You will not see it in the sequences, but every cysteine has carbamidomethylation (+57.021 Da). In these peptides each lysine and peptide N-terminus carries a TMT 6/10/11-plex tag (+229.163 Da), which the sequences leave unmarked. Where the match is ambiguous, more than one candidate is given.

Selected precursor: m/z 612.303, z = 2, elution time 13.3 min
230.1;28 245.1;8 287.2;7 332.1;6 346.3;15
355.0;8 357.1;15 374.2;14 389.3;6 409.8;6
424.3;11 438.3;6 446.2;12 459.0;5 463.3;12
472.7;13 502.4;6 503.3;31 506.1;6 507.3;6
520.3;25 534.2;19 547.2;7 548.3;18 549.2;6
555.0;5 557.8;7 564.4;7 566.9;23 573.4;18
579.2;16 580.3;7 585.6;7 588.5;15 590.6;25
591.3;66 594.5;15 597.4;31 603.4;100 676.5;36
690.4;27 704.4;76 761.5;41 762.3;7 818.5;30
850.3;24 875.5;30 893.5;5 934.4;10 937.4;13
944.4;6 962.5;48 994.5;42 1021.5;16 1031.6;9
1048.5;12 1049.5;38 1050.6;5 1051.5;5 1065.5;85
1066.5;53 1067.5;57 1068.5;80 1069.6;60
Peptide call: GSCGIGGGSSR (99%)
Neutral mass: 1222.591 Da | Stretches of unproven order: none
Marked peaks: 603.4 (p-H2O++), 704.4 (b5), 591.3 (b4), 962.5 (b9), 761.5 (b6), 1049.5 (b10), 875.5 (b8), 818.5 (b7), 690.4 (y8), 520.3 (y6), 850.3 (y9), 534.2 (b3), 573.4 (b4-H2O), 346.3 (a2), 374.2 (b2), 937.4 (y10), 446.2 (y5-NH3), 463.3 (y5), 245.1 (y2-NH3), 287.2 (b1), 762.3 (b6 isotope), 389.3 (y4-NH3), 502.4 (y6-H2O), 944.4 (b9-H2O), 1050.6 (b10 isotope)

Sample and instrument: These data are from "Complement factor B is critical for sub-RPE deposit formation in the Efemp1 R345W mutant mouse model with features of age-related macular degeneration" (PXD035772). The sample was sourced from Mus musculus. The proteins were cleaved with trypsin. Fragmentation: CID; instrument: Orbitrap Fusion Lumos. Expect fragment mass errors of up to 0.5 m/z.